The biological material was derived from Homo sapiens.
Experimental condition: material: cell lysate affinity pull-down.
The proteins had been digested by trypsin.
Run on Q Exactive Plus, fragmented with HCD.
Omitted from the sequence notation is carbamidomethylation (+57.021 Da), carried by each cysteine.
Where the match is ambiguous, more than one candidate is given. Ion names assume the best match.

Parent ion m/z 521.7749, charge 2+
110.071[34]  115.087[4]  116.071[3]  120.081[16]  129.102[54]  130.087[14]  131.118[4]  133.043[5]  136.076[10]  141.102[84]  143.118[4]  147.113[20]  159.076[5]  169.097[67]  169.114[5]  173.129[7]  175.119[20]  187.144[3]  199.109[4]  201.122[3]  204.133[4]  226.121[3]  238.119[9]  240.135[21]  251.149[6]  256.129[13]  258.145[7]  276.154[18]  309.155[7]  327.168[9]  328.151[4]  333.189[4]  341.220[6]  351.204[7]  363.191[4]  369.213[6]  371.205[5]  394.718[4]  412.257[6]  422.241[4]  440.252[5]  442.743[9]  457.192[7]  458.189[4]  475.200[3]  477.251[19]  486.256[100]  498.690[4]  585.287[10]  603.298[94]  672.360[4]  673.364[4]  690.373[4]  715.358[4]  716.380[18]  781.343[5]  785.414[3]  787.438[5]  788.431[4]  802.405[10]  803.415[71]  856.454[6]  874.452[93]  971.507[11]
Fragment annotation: y(9)++ (486.256), y(5) (603.298), y(8) (874.452), a(2) (141.102), y(7) (803.415), b(2) (169.097), y(1)-H2O (129.102), b(3) (240.135), y(1) (147.113), y(9)-H2O++ (477.251), y(6) (716.380), y(2) (276.154), y(1)-NH3 (130.087), internal PAS (256.129), y(9) (971.507), y(5)-H2O (585.287), internal PAS-H2O (238.119), b(4) (327.168), y(2)-H2O (258.145), internal SL-CO (173.129), internal PTEE (457.192), b(4)-H2O (309.155), internal PASL (369.213), a(5) (412.257), internal AS (159.076), b(5) (440.252), internal PTE (328.151), b(5)-H2O (422.241), internal PT (199.109), internal SL (201.122), y(7)-H2O (785.414)
Sequence: APASLPTEEK - 0.99
Molecular formula: C45H75N11O17; Precursor mass error: +1.0 ppm; Cleavages seen: 7 of 9; From protein: Histone-lysine N-methyltransferase, H3 lysine-36 specific (NSD1, Q96L73); Order not shown by the fragments: P6-E8